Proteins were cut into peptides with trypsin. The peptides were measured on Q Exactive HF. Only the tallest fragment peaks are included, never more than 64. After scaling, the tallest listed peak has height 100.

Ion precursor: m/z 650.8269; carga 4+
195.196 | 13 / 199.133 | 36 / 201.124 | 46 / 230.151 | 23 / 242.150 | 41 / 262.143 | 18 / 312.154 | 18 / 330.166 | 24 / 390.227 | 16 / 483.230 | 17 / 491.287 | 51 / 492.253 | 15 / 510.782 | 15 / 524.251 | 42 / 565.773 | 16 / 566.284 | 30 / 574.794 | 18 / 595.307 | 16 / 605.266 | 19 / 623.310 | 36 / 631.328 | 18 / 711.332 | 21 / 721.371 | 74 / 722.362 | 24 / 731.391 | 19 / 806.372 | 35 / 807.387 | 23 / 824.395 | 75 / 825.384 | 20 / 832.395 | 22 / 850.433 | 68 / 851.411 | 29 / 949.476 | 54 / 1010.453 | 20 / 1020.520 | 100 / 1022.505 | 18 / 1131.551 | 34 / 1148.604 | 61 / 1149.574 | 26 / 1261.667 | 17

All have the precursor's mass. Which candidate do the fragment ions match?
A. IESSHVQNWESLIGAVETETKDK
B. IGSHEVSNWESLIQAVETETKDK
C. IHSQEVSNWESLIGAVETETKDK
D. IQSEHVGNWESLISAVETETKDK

Answer B: IGSHEVSNWESLIQAVETETKDK. Per candidate, the matched b and y ions number 7 for A, 14 for B, 6 for C and 7 for D.

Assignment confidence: 99%
Identified fragments: {"y2 +DK": 262.14, "y3 +K": 390.23, "y4 +T": 491.29, "y6 +TE": 721.37, "y8 +VE": 949.48, "y9 +A": 1020.52, "y10^2 +Q": 574.79, "y11 +I": 1261.67, "y11^2": 631.33, "y13^2 +SL": 731.39, "b5": 524.25, "b6 +V": 623.31, "b8 +SN": 824.40, "b9 +W": 1010.45, "y7-H2O": 832.40, "y10-NH3": 1131.55, "y10-NH3^2": 566.28, "b8-H2O": 806.37, "b11-NH3^2": 605.27, "a3": 230.15, "int. SL": 201.12, "int. IQ": 242.15, "int. ESL-H2O": 312.15, "int. ESL": 330.17}